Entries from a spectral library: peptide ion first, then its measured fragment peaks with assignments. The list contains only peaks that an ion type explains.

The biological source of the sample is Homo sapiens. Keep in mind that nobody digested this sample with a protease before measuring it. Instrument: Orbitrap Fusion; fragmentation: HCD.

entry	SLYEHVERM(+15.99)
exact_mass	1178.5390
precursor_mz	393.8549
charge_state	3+
peak	mz	Relative	Ion
1	86.096	17	imm. L/I
2	110.071	19	imm. H
3	112.087	2	imm. R-NH3
4	136.075	30	imm. Y
5	166.053	7	y1
6	173.128	77	a2
7	201.123	14	b2
8	209.140	6	int HV-CO
9	237.134	4	int HV
10	249.098	7	int EH-H2O
11	258.156	3	y2-CH4SO
12	265.118	7	int YE-CO
13	267.108	4	int EH
14	293.113	2	int YE
15	312.167	9	y5-CH4SO 2+
16	335.160	2	y5-H2O 2+
17	344.166	20	y5 2+
18	387.199	7	y3-CH4SO
19	399.682	3	y6-H2O 2+
20	408.687	5	y6 2+
21	430.172	6	int YEH
22	451.197	6	y3
23	458.220	6	y7-CH4SO 2+
24	481.214	3	y7-H2O 2+
25	486.267	13	y4-CH4SO
26	490.219	100	y7 2+
27	532.255	3	y4-H2O
28	546.761	11	y8 2+
29	550.266	12	y4
30	623.326	12	y5-CH4SO
31	669.319	3	y5-H2O
32	687.325	9	y5
33	752.369	4	y6-CH4SO
34	816.366	2	y6
Estimated confidence: 99%

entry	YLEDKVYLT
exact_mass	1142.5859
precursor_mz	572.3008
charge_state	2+
peak	mz	Relative	Ion
1	84.045	3	imm. E-H2O
2	84.081	19	imm. K-NH3
3	86.097	49	imm. L/I
4	102.055	7	y1-H2O
5	120.066	24	y1
6	136.076	100	imm. Y
7	215.140	4	y2-H2O
8	233.151	8	y2
9	235.145	2	int VY-CO
10	243.135	2	int LE
11	244.131	5	int DK
12	249.161	58	a2
13	263.141	3	int VY
14	277.157	24	b2
15	355.163	4	int EDK-H2O
16	373.175	5	int EDK
17	406.199	2	b3
18	456.231	2	b7 2+
19	472.245	7	int EDKV
20	486.259	3	int LEDK
21	512.775	15	b8 2+
22	521.227	2	b4
23	563.299	17	precursor-H2O 2+
24	649.324	4	b5
25	720.398	5	y6-H2O
26	730.381	9	b6-H2O
27	738.409	6	y6
28	748.393	18	b6
29	849.440	4	y7-H2O
30	867.451	39	y7
31	911.459	22	b7
32	980.535	5	y8
33	1024.542	23	b8
Estimated confidence: 99%

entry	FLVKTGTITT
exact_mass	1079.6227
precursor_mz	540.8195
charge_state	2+
peak	mz	Relative	Ion
1	84.081	40	imm. K-NH3
2	86.096	100	imm. L/I
3	102.055	6	y1-H2O
4	120.066	16	y1
5	120.081	38	imm. F
6	187.144	4	int TI-CO
7	203.103	9	y2-H2O
8	215.140	4	int TI
9	221.113	18	y2
10	233.165	25	a2
11	261.160	17	b2
12	481.289	10	b9 2+
13	531.812	7	precursor-H2O 2+
14	721.407	7	y7
15	747.439	4	b7
16	802.464	4	y8-H2O
17	820.474	20	y8
18	860.520	14	b8
19	961.569	6	b9
Estimated confidence: 98%

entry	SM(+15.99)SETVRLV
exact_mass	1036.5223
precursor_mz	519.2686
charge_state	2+
peak	mz	Relative	Ion
1	86.096	12	imm. L/I
2	118.086	3	y1
3	171.076	13	b2-CH4SO
4	189.087	4	int SE-CO
5	217.082	5	int SE
6	231.170	4	y2
7	235.075	26	b2
8	258.109	2	b3-CH4SO
9	300.119	4	int SET-H2O
10	304.096	2	b3-H2O
11	318.130	4	int SET
12	322.107	4	b3
13	370.245	4	y3-NH3
14	387.272	12	y3
15	393.230	2	y7-H2O 2+
16	404.187	3	b7 2+
17	433.139	2	b4-H2O
18	451.149	3	b4
19	460.730	7	b8 2+
20	486.340	9	y4
21	487.270	13	precursor-CH4SO 2+
22	510.263	20	precursor-H2O 2+
23	587.388	25	y5
24	698.420	3	y6-H2O
25	716.430	17	y6
26	785.451	10	y7-H2O
27	803.461	100	y7
28	807.367	4	b7
Estimated confidence: 99%

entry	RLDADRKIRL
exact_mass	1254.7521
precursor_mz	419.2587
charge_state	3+
peak	mz	Relative	Ion
1	88.039	10	imm. D
2	112.087	35	imm. R-NH3
3	242.197	12	a2
4	253.166	14	b2-NH3
5	270.193	14	b2
6	271.177	16	y2-NH3
7	288.203	32	y2
8	334.732	19	y5-NH3 2+
9	343.245	46	y5 2+
10	364.195	12	b6 2+
11	368.193	30	b3-NH3
12	385.219	100	b3
13	400.233	7	int DRK
14	401.287	22	y3
15	413.256	10	precursor-H2O 3+
16	413.583	57	precursor-NH3 3+
17	427.765	10	y7-NH3 2+
18	428.244	11	b7 2+
19	436.278	57	y7 2+
20	456.257	18	b4
21	484.788	9	b8 2+
22	493.791	21	y8 2+
23	529.383	29	y4
24	550.334	10	y9 2+
25	554.258	22	b5-NH3
26	571.284	69	b5
Estimated confidence: 99%

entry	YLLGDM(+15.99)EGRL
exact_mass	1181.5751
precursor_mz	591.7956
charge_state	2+
peak	mz	Relative	Ion
1	86.096	51	imm. L/I
2	132.102	12	y1
3	136.075	100	imm. Y
4	143.117	22	int LG-CO
5	171.113	7	int LG
6	249.160	82	a2
7	277.154	44	b2
8	345.223	13	y3
9	390.239	5	b3
10	453.721	27	y8 2+
11	526.251	7	b9 2+
12	557.305	20	y5-CH4SO
13	583.276	13	precursor-NH3 2+
14	621.302	8	y5
15	729.353	48	y7-CH4SO
16	736.332	11	y6
17	793.350	77	y7
18	842.437	46	y8-CH4SO
19	906.435	67	y8
Estimated confidence: 99%